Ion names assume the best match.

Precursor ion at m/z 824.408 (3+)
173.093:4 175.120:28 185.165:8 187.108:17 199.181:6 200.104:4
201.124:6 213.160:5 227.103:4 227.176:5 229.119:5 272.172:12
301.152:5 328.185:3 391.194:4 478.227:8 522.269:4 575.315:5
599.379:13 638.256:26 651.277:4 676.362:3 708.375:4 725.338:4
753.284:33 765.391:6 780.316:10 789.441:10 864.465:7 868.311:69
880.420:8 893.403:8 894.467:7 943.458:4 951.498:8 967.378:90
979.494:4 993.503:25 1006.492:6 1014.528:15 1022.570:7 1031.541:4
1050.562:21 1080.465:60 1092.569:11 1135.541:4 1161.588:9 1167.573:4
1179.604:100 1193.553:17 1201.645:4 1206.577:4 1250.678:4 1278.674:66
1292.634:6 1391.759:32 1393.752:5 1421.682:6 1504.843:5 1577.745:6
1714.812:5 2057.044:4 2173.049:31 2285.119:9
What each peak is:
175.120 → y1
185.165 → VL-CO internal
187.108 → b2
199.181 → LI-CO internal
201.124 → LD-CO internal
213.160 → VL internal
227.176 → LI internal
229.119 → LD internal
391.194 → y3
478.227 → y4
638.256 → y5
753.284 → y6
868.311 → y7
894.467 → b8
951.498 → b9
967.378 → y8
1022.570 → a10
1050.562 → b10
1080.465 → y9
1161.588 → b11-H2O
1179.604 → b11
1193.553 → y10
1250.678 → a12
1278.674 → b12
1391.759 → b13
1504.843 → b14
1577.745 → y14
1714.812 → y15
2285.119 → y20
Candidate: SVLDQTLHGVEVLIVDDC(cam)STDR - confident
Monoisotopic mass: 2470.2010 Da
Bond coverage: 15 of 21
Protein: CDP-glycerol:poly(Glycerophosphate) glycerophosphotransferase (tagF1, A0ABY3Z5T2)
Taxon: Streptomyces rimosus
Residues the ladder does not order: S1-V2, L3-L7, T20-D21

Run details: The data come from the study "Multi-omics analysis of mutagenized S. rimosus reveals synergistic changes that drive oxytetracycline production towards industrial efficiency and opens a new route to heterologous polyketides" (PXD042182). The sample was obtained from Streptomyces rimosus subsp. rimosus. Recorded for this sample: material: cells. Digestion protease: trypsin. MS used: Q Exactive HF. Note that fragments of known charge are reported as if singly charged.